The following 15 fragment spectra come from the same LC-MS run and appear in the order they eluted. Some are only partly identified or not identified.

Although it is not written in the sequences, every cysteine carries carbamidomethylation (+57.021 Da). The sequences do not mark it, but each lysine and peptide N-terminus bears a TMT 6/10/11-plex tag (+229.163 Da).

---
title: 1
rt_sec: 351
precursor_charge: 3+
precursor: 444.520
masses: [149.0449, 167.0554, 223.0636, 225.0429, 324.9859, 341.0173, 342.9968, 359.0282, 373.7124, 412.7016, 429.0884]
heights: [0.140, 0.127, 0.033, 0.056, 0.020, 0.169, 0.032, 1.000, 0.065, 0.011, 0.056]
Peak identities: none made
Leading candidate: no peptide assigned

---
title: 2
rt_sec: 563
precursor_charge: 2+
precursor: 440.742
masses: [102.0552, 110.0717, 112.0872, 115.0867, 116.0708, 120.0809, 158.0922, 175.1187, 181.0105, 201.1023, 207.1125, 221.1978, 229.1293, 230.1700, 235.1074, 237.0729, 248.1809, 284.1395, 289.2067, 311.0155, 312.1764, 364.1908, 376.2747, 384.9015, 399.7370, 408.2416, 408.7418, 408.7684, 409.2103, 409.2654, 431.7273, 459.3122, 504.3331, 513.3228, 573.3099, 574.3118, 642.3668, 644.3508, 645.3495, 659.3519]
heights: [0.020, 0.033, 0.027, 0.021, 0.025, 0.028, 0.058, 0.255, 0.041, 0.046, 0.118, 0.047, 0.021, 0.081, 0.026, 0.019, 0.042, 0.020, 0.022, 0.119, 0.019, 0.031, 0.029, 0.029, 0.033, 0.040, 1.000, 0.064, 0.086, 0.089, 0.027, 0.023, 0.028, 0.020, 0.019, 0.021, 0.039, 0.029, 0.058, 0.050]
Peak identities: none made
Leading candidate: no reliable match

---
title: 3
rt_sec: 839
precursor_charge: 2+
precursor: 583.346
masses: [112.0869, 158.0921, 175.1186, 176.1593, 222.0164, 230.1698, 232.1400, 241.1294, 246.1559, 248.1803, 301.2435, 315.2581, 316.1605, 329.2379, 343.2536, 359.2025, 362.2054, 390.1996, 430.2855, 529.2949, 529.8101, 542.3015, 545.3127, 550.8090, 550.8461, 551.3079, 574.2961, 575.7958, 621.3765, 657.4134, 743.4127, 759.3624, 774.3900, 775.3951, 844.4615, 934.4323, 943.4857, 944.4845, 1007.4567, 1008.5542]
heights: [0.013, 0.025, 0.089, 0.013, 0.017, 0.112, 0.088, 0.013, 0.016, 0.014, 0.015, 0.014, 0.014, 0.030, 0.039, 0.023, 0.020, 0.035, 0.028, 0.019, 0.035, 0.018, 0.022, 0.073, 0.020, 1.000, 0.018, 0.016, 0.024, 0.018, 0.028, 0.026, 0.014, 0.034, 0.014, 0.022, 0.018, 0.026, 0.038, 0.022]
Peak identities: none made
Leading candidate: no confident match

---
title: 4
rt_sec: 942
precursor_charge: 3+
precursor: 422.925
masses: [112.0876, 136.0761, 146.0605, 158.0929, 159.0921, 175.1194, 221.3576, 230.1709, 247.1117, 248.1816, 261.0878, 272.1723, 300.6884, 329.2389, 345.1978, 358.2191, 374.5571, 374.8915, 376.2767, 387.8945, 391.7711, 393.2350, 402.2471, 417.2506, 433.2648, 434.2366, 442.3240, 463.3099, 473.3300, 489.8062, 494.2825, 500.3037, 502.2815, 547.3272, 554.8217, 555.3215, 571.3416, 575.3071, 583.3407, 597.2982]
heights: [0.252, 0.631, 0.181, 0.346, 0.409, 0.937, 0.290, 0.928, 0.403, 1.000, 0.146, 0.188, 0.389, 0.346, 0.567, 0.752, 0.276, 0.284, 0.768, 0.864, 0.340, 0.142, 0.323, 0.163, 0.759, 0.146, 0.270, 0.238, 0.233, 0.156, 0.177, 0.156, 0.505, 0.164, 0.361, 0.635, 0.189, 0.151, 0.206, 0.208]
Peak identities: none made
Leading candidate: not identified

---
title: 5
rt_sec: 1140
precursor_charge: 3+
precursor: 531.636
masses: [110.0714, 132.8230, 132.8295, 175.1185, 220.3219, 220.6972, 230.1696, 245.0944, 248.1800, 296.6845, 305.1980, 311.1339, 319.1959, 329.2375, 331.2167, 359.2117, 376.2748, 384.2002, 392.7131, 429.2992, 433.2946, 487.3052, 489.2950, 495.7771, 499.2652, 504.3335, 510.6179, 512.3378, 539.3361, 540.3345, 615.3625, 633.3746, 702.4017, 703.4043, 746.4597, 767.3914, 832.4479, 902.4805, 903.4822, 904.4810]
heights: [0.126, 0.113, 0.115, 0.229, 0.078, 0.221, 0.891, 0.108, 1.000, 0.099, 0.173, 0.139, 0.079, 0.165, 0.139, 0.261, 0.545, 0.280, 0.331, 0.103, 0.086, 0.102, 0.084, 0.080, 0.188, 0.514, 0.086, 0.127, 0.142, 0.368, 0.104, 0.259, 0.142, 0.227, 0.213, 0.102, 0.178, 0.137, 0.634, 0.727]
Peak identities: none made
Leading candidate: not identified

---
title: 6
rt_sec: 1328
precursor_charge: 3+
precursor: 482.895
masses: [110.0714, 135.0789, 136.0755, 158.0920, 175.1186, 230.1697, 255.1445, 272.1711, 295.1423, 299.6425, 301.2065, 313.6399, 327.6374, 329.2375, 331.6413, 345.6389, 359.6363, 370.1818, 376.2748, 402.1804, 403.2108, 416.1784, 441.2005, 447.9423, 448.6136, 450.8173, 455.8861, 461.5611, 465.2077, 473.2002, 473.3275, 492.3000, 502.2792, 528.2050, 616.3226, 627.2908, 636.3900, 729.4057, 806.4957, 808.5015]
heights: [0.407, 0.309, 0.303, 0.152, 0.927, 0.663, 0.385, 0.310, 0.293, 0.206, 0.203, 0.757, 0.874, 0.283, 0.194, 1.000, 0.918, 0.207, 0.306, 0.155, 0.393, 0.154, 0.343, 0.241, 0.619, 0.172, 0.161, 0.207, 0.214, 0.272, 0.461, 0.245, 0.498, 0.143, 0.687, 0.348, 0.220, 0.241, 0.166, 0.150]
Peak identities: none made
Leading candidate: no confident match

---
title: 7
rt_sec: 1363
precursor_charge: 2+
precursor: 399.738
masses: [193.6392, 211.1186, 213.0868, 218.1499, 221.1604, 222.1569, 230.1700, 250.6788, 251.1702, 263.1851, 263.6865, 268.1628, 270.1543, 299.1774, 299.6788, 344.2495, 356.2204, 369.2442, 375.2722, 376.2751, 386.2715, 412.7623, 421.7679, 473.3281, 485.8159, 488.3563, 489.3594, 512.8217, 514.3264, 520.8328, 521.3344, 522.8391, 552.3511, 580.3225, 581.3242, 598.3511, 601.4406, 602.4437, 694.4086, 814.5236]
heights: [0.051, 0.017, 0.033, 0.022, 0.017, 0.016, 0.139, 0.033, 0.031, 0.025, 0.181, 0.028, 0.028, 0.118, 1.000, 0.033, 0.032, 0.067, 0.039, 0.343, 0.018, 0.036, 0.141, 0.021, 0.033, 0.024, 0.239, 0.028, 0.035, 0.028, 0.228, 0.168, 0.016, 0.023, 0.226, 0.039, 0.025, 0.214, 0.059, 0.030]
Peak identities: none made
Leading candidate: not identified

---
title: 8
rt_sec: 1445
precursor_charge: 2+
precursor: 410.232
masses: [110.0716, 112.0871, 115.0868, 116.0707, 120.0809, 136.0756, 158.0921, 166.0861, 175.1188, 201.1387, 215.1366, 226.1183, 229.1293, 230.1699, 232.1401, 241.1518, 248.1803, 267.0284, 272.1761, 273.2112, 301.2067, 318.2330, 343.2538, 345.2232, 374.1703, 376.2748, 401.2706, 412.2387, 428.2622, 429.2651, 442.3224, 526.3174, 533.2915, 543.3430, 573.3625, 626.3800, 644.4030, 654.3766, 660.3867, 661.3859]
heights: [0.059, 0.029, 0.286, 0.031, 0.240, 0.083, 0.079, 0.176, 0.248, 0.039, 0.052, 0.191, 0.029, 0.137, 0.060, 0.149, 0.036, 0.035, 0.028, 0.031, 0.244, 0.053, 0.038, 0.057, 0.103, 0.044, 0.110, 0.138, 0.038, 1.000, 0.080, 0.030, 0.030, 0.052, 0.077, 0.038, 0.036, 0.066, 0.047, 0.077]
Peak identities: none made
Leading candidate: unidentified

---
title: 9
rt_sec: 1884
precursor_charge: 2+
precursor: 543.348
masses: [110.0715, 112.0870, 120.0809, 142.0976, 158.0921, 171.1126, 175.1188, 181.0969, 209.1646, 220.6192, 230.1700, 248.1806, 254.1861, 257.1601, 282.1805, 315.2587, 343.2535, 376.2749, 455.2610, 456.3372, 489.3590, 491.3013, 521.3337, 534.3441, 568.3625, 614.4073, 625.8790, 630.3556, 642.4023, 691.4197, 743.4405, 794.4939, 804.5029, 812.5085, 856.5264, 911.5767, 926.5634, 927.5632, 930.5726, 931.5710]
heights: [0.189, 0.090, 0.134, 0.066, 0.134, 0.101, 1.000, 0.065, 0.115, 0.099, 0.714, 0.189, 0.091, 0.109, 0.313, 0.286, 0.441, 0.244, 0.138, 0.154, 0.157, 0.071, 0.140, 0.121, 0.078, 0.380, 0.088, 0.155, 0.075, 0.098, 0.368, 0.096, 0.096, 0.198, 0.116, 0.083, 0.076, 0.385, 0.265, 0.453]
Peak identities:
112.0870 imm(R-17)
158.0921 y1-17
175.1188 y1
230.1700 intact tag
257.1601 y2-17
315.2587 a1
343.2535 b1
455.2610 y4-17
456.3372 b2
534.3441 parent-18^2
614.4073 b4
630.3556 y6
743.4405 y7
794.4939 b6-18
812.5085 b6
911.5767 b7
Leading candidate: ILSAPTVR, moderate, 75%; alternatively anything else, very weak, 25%

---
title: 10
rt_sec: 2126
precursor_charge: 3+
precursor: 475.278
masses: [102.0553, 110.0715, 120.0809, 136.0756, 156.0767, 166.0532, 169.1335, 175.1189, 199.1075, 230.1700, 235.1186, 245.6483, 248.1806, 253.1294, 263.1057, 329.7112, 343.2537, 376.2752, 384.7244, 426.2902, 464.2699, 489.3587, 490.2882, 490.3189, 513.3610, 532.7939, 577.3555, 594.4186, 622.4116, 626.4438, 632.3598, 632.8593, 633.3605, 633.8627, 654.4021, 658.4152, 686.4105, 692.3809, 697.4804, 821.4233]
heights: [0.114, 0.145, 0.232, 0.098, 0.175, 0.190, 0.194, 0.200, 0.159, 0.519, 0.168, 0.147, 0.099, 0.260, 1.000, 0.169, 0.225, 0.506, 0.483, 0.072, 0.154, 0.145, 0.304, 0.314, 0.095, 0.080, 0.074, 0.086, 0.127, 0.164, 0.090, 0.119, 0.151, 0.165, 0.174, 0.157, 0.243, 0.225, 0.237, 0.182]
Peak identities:
102.0553 imm(E)
136.0756 imm(Y)
230.1700 intact tag
376.2752 y1
464.2699 b2
490.3189 y2
577.3555 b3
692.3809 b4
821.4233 b5
Leading candidate: AYLDELNK, strong, 90%
Organism: Oceanidesulfovibrio marinus

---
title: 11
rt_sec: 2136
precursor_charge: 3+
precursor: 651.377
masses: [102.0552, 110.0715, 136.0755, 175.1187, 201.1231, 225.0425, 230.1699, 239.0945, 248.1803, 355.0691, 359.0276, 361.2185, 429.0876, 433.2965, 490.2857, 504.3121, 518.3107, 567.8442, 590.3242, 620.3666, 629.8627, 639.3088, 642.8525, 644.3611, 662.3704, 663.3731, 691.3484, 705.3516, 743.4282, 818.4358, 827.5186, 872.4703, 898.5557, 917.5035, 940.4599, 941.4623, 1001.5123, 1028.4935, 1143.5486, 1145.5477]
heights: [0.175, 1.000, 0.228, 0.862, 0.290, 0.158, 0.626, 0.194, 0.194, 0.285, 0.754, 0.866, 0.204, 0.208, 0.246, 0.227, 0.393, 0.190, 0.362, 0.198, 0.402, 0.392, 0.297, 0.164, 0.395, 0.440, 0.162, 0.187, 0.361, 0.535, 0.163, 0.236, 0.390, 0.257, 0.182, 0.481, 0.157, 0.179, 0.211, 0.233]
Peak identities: none made
Leading candidate: unknown

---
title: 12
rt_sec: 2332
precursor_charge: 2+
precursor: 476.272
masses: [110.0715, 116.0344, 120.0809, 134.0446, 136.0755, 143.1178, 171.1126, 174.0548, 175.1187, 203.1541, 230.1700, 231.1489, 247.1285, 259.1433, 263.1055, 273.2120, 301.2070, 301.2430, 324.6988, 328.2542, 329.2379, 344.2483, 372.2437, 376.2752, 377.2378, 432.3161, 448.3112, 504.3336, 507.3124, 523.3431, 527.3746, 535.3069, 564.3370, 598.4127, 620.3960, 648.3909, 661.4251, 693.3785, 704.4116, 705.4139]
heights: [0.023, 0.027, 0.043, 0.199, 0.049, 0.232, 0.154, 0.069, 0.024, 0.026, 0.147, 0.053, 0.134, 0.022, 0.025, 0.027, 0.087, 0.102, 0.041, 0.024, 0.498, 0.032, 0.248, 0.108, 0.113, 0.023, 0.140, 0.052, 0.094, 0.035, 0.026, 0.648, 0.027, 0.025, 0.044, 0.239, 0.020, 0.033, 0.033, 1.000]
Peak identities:
116.0344 y1-18
134.0446 y1
136.0755 imm(Y)
143.1178 int LG-28
171.1126 int LG
230.1700 intact tag
247.1285 y2
273.2120 a1
301.2070 b1
344.2483 a2
372.2437 b2
507.3124 a3
535.3069 b3
620.3960 a4
648.3909 b4
705.4139 b5
Leading candidate: AAYLGLD, strong, 90%
Organism: Oceanidesulfovibrio marinus

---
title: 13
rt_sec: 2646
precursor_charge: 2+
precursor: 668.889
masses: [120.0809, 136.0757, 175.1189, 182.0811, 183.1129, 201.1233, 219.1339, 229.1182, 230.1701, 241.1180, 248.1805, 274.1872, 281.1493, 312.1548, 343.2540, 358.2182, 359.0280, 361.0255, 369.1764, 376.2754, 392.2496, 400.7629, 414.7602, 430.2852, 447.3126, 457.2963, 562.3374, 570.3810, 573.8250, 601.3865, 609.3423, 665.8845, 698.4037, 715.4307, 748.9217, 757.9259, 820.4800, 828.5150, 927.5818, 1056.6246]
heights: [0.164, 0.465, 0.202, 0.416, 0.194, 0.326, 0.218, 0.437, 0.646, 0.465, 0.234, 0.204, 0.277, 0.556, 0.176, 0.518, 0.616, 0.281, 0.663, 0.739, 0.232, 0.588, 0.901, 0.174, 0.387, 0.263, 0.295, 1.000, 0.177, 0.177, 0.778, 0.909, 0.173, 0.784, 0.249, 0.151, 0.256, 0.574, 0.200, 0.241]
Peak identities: none made
Leading candidate: unknown

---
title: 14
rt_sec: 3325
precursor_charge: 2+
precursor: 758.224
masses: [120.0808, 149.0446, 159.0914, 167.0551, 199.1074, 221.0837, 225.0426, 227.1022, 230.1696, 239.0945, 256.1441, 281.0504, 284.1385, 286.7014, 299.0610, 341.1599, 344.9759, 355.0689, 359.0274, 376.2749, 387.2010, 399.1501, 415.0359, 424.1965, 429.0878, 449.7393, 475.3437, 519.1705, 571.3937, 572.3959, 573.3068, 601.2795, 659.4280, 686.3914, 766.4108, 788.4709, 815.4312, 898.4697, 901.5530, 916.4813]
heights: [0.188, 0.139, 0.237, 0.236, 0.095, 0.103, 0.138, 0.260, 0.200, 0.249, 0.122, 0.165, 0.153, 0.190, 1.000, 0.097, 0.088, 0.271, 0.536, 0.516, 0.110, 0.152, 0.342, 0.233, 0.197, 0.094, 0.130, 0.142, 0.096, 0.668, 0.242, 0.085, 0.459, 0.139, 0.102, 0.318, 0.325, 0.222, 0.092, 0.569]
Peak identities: none made
Leading candidate: none found

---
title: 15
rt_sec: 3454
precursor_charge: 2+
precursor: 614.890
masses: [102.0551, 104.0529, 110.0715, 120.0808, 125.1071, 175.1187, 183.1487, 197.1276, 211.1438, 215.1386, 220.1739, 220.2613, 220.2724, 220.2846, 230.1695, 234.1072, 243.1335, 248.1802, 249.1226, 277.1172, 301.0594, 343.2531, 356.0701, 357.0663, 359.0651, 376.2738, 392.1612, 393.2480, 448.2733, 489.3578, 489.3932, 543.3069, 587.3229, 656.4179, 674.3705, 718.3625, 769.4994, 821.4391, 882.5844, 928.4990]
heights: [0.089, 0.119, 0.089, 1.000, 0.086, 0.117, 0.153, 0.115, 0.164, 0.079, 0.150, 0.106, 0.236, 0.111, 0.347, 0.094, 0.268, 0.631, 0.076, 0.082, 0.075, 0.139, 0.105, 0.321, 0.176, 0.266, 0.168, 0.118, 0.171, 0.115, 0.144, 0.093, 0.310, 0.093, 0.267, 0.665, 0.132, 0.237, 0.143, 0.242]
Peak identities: none made
Leading candidate: unidentified

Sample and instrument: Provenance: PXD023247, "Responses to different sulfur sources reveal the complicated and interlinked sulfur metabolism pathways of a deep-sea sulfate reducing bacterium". Sample species: Oceanidesulfovibrio marinus. The peptides come from proteins digested with trypsin. These are HCD spectra acquired on Q Exactive Plus.